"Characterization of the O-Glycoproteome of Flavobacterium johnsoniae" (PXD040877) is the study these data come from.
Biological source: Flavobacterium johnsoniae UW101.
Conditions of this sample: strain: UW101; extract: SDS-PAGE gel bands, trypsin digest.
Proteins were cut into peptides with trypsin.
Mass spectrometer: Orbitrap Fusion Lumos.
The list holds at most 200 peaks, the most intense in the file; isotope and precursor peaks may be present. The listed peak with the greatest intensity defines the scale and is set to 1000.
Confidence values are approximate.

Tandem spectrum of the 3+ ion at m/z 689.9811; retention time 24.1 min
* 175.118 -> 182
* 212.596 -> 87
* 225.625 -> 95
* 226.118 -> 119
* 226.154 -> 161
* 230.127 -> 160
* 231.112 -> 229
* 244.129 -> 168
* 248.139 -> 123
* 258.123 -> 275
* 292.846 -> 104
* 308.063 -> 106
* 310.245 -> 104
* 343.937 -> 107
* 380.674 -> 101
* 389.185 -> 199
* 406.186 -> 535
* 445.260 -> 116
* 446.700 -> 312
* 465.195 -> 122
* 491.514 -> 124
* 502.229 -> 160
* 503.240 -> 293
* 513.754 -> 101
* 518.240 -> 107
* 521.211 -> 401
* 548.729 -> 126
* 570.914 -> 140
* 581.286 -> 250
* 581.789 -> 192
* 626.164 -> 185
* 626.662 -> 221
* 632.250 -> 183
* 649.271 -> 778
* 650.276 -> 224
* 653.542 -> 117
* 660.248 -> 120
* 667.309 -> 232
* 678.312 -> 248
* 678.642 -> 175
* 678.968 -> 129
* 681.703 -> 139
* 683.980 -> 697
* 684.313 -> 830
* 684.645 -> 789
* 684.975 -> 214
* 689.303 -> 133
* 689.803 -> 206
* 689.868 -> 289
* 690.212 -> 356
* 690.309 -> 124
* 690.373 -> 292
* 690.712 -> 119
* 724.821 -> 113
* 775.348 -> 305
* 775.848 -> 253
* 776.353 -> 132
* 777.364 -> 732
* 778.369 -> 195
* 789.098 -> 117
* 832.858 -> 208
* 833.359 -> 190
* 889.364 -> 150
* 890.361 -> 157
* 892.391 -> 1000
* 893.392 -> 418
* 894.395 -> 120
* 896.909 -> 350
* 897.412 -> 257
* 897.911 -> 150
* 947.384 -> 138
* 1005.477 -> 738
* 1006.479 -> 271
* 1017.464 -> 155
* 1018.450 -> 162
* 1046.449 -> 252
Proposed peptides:
1. QFKDTDGDGVIDKQDAC[Carbamidomethyl]R 0.99
Bond coverage: 13 of 17; Protein: OmpA/MotB domain protein (Fjoh_2321, A5FHI0); Stretches of unproven order: Q1-F2, G7-D8, G9-V10, A16-C17
Fragment assignments: y1 +R at 175.12, y3 +AC[Carbamidomethyl] at 406.19, y4 +D at 521.21, y5 +Q at 649.27, y6 +K at 777.36, y6++ at 389.19, y7 +D at 892.39, y7++ at 446.70, y8 +I at 1005.48, y8++ at 503.24, y10++ +GV at 581.29, y12++ +GD at 667.31, y13++ +D at 724.82, y14++ +T at 775.35, y15++ +D at 832.86, y16++ +K at 896.91, y5-NH3 at 632.25, y6-NH3++ at 380.67, b2-H2O at 258.12, b4-NH3 at 502.23, b8-H2O at 889.36, b10-NH3 at 1046.45, a2 at 248.14, parent-H2O+++ at 683.98, int KD at 244.13, y10++ iso1 at 581.79, y5 iso1 at 650.28, parent-H2O+++ iso1 at 684.31, parent-H2O+++ iso2 at 684.65, parent-H2O+++ iso3 at 684.98, y14++ iso1 at 775.85, y14++ iso2 at 776.35, y6 iso1 at 778.37, y15++ iso1 at 833.36, b8-H2O iso1 at 890.36, y7 iso1 at 893.39, y7 iso2 at 894.40, y16++ iso1 at 897.41, y16++ iso2 at 897.91, y8 iso1 at 1006.48